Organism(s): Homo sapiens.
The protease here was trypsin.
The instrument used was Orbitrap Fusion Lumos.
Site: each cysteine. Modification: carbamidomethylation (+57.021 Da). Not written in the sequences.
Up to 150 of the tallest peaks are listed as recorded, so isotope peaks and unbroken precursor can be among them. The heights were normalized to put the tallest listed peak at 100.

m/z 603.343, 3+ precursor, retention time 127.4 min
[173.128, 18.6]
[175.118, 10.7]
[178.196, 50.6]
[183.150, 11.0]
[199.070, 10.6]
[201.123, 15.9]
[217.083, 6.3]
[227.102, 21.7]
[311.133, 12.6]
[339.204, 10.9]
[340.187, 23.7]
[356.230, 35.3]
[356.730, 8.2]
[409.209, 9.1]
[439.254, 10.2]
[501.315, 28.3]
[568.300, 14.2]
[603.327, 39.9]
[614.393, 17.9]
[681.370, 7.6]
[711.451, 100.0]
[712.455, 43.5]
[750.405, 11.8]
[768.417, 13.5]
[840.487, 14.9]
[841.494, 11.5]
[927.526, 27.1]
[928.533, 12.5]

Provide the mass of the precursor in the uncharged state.
1807.007 Da [(m/z − 1.00728) × 3].

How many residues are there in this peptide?
It contains 16 residues.

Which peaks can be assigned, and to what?
175.118 -> y1 | 501.315 -> y4 | 614.393 -> y5 | 711.451 -> y6 | 356.230 -> y6(2+) | 840.487 -> y7 | 927.526 -> y8 | 201.123 -> b2 | 768.417 -> b7 | 409.209 -> b4-H2O | 750.405 -> b7-H2O | 173.128 -> a2 | 199.070 -> int SE-H2O | 217.083 -> int SE | 227.102 -> int PE | 339.204 -> int PLQ | 340.187 -> int PEI | 439.254 -> int PEIV | 568.300 -> int PEIVE | 356.730 -> y6(2+) M+1 | 712.455 -> y6 M+1 | 841.494 -> y7 M+1 | 928.533 -> y8 M+1

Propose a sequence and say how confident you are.
LSPEIVELSEPLQVVR 99%

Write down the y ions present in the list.
y1, y4, y5, y6, y7 and y8.

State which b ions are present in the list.
b2 and b7.

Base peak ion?
That's y6 at m/z 711.451, in other words the last 6 residues (PLQVVR), charge 1+.